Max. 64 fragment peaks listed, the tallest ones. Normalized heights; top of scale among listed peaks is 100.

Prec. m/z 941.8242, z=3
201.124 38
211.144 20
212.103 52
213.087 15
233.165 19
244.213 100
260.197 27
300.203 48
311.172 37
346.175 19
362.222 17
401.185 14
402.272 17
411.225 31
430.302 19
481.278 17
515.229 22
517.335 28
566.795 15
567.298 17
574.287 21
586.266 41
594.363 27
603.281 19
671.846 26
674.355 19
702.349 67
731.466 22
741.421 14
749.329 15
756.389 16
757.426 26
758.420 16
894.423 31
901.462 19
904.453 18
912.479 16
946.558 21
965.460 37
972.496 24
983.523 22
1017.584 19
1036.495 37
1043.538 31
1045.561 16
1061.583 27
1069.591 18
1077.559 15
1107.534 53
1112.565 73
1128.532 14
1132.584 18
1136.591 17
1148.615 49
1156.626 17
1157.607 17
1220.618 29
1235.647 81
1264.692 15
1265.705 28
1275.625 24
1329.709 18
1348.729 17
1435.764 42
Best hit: VVGEM(ox)GIPLAEYISLSSDSQTLSGIIK, 0.90
Mods: oxidation on M5 | Monoisotopic mass: 2822.4623 Da | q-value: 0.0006 | From protein: Uncharacterized protein (EHI_000470, C4LZ98) | Species: Entamoeba histolytica | Order not fixed by the main ion series: V1-I7, P8-L9, S19-Q20, T21-L22, G24-I25, I26-K27
Assigned peaks: 260.197 y2; 430.302 y4; 517.335 y5; 731.466 y7; 946.558 y9; 1061.583 y10; 1148.615 y11; 1235.647 y12; 1348.729 y13; 1435.764 y14; 702.349 b7; 912.479 b9; 983.523 b10; 1112.565 b11; 1275.625 b12; 674.355 a7; 411.225 internal PLAE; 574.287 internal PLAEY
Likely co-fragmented peptide: LFPNVGLLYPVGM(ox)NALAAATDM(ox)EGVVK, charge 3, m/z 941.49; its peaks: 402.272 y4; 894.423 y8; 965.460 y9; 1036.495 y10; 1107.534 y11; 1220.618 y12

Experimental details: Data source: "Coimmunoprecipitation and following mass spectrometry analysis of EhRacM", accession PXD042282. This one is from Entamoeba histolytica HM-1:IMSS. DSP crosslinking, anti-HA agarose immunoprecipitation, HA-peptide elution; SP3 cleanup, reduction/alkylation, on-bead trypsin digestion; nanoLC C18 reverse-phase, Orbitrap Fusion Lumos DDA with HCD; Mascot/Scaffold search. Sample details: strain: HM-1:IMSS; material: trophozoites; genotype: empty vector (pEhEx-HA mock); treatment: DSP crosslinking; medium: BIS medium; extract: anti-HA co-immunoprecipitation eluate. Cleaved with trypsin. The experiment used Orbitrap Fusion Lumos as its mass spectrometer.